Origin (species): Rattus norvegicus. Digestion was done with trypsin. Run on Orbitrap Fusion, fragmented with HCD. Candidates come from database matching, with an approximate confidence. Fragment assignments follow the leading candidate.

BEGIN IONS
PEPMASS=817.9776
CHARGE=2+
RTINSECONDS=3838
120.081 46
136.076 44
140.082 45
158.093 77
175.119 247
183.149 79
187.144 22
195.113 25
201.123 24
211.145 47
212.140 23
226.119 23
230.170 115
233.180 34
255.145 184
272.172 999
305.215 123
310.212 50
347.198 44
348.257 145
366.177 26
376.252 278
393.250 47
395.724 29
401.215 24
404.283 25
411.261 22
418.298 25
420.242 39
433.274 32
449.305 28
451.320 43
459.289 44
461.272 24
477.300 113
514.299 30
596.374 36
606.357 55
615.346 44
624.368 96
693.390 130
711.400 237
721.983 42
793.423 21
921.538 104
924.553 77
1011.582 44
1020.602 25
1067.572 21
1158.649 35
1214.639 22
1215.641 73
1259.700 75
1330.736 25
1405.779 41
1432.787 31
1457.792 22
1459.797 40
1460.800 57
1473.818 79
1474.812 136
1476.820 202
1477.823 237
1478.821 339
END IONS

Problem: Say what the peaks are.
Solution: F immonium = 120.081, y1-NH3 = 158.093, y1 = 175.119, internal-PI-CO = 183.149, internal-VT = 201.123, internal-PI = 211.145, y2-NH3 = 255.145, y2 = 272.172, tag ion = 305.215, internal-PIV = 310.212, a1 = 348.257, b1 = 376.252, y3 = 401.215, internal-PIVT = 411.261, a2 = 449.305, b2-H2O = 459.289, b2 = 477.300, y4 = 514.299, a3 = 596.374, b3-H2O = 606.357, y5 = 615.346, b3 = 624.368, b4-H2O = 693.390, b4 = 711.400, b6 = 921.538, y8 = 924.553, y9 = 1011.582, b7 = 1020.602, y10 = 1158.649, y11 = 1259.700

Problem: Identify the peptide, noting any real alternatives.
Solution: [TMTpro]-ATFSPIVTLEPR - 99%

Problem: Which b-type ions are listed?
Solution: b1, b2, b3, b4, b6 and b7.

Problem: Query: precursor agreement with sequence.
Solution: Taking 817.9755 as the calculated m/z, the error equals +2.6 ppm.

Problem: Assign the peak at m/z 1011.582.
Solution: For m/z 1011.582, the assignment is y9: the last 9 residues (SPIVTLEPR), charge 1+.